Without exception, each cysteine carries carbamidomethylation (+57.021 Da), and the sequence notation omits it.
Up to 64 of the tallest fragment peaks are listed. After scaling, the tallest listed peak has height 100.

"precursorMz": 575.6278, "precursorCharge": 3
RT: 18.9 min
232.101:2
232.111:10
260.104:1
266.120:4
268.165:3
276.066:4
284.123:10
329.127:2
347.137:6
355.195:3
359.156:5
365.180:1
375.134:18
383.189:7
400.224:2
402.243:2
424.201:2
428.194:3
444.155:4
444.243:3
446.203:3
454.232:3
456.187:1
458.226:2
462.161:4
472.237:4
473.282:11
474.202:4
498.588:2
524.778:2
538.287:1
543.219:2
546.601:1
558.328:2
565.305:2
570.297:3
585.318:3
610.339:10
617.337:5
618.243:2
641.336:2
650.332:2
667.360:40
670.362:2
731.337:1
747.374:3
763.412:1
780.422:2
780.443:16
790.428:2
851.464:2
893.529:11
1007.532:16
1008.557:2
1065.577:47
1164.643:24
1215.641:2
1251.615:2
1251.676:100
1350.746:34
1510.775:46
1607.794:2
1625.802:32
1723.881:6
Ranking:
#1 VDCVSVGDLLGHAVQR (firm, 99%)
Formula: C72H121N23O24S | Monoisotopic mass: 1723.8676 Da | Mass error: -3.5 ppm | Bond coverage: 13 of 15 | Protein: Ribose-phosphate pyrophosphokinase (prs, B2UL20) | Residues: 281-296 | Protein's organism: Akkermansia muciniphila | Measured neutral mass: 1723.862 Da | Residues whose order the peaks leave open: V14-R16
Fragment matches: y12 1251.676 | y10 1065.577 | y14 1510.775 | y6 667.360 | y13 1350.746 | y15 1625.802 | y11 1164.643 | b3 375.134 | y7 780.443 | y8 893.529 | y4 473.282 | internal CV-CO 232.111 | y5 610.339 | a3 347.137 | internal SVGD 359.156 | y12-H2O^2+ 617.337 | b4 474.202 | internal DC 276.066 | internal DCVS 462.161 | a4 446.203 | y14-NH3^2+ 747.374 | y15-H2O 1607.794 | y3 402.243 | y9 1008.557 | b5-H2O 543.219 | y10-NH3^2+ 524.778 | y6-NH3 650.332 | internal CV 260.104 | b4-H2O 456.187 | y7-NH3 763.412

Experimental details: The sample was prepared from Akkermansia muciniphila ATCC BAA-835. The sample: strain: ATCC BAA-835; treatment: monoculture; medium: BHI base medium; material: cell pellet; time: 24 h. Digestion protease: trypsin. Recorded on timsTOF Pro.